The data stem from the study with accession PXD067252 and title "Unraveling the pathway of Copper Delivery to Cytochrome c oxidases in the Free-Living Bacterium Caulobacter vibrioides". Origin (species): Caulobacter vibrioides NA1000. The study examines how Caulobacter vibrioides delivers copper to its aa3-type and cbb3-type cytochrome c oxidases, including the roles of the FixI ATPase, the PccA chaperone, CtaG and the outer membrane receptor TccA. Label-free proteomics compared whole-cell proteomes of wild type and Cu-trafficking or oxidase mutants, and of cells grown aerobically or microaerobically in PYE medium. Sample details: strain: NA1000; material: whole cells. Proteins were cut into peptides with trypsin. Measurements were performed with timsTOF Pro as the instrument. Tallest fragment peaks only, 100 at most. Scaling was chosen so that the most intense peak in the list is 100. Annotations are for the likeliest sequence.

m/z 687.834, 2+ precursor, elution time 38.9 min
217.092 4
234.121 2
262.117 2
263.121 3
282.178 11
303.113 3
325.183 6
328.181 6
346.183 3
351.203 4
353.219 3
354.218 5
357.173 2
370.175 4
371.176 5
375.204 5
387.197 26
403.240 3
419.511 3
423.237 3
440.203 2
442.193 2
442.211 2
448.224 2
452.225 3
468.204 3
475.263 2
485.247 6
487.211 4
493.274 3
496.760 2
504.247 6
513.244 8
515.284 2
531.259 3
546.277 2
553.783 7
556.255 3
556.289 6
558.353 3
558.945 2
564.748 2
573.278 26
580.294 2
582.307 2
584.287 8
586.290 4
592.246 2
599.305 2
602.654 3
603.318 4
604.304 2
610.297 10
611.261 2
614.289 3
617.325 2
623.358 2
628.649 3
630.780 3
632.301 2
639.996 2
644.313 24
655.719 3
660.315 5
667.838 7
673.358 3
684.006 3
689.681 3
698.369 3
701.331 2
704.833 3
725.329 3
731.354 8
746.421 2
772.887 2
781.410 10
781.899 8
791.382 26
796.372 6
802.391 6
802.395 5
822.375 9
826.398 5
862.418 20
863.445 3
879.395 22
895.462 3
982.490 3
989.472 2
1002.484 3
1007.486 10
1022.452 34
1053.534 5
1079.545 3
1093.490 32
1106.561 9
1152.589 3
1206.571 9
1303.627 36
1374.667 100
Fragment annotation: b3+ = 282.178, int. AC[+57.0215]A = 303.113, b4+ = 353.219, y3-NH3+ = 370.175, y3+ = 387.197, int. PIAC[+57.0215] = 442.211, b5+ = 513.244, y4-NH3+ = 556.255, a6+ = 556.289, y4+ = 573.278, b6+ = 584.287, y5+ = 644.313, int. PIAC[+57.0215]AF = 660.315, b7+ = 731.354, y6+ = 791.382, b8+ = 802.391, y7+ = 862.418, y8+ = 1022.452, y9+ = 1093.490, y10+ = 1206.571, y11+ = 1303.627, parent+ = 1374.667
Hits:
1) APIAC[+57.0215]AFAWPDR [99%]
Explained intensity: 56%
Bond coverage: 9 of 11
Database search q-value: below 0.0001
From protein: 1-deoxy-D-xylulose 5-phosphate reductoisomerase (dxr, B8GWR7)
Protein's organism: Caulobacter vibrioides